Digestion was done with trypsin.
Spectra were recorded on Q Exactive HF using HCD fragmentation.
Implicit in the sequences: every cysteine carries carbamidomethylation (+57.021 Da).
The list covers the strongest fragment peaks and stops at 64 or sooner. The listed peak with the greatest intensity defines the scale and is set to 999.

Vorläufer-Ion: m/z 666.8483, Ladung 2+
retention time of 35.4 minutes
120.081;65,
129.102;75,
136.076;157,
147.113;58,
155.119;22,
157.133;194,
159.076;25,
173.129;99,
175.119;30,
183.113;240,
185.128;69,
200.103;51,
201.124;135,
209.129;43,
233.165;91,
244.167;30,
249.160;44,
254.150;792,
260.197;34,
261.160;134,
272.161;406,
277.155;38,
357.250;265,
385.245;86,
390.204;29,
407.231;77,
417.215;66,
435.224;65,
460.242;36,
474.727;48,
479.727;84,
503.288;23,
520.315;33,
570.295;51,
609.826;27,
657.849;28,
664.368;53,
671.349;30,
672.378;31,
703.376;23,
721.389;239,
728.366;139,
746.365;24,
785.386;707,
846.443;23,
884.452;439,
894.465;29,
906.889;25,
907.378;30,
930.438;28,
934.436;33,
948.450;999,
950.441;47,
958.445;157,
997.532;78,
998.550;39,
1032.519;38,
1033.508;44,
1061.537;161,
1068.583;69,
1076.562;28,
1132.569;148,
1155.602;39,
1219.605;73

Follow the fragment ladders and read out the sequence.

The precursor ion at m/z 666.8483 carries charge 2+, so its neutral mass is 1331.682 Da.

y series, read from the C-terminus, starting from water plus a proton (19.018):
y1 147.113: +128.095 = K
y2 260.197: +113.084 = L/I
y3 407.231: +147.034 = M(+15.99)
y4 570.295: +163.064 = Y
y5 671.349: +101.054 = T
y6 728.366: +57.017 = G
y7 785.386: +57.020 = G
y8 948.450: +163.064 = Y
y9 1061.537: +113.087 = L/I
y10 1132.569: +71.032 = A
y11 1219.605: +87.036 = S
Last y ion to whole peptide (MH+): 113.08 = L/I

b-ion series, N-terminus onward, starting at 1.007 (a proton):
b2 201.124: +200.117 = possibly L/I + S, or T + V
b3 272.161: +71.037 = A
b4 385.245: +113.084 = L/I

LSAIYGGTYM(+15.99)LK matches; calculated mass 1331.680 Da. The masses do not tell L from I, so that choice is not read from the ladders.

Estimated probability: 0.99
Identified fragments:
  129.102 y1-H2O
  136.076 Y immonium
  147.113 y1
  157.133 AI-CO internal
  159.076 SA internal
  173.129 a2
  183.113 b2-H2O
  185.128 AI internal
  201.124 b2
  244.167 a3
  249.160 IY-CO internal
  254.150 b3-H2O
  260.197 y2
  272.161 b3
  277.155 IY internal
  357.250 a4
  385.245 b4
  390.204 y3-NH3
  407.231 y3
  435.224 SAIY internal
  474.727 y8^2
  570.295 y4
  664.368 y6-CH4SO
  671.349 y5
  721.389 y7-CH4SO
  728.366 y6
  785.386 y7
  884.452 y8-CH4SO
  930.438 y8-H2O
  948.450 y8
  997.532 y9-CH4SO
  1061.537 y9
  1132.569 y10
  1155.602 y11-CH4SO
  1219.605 y11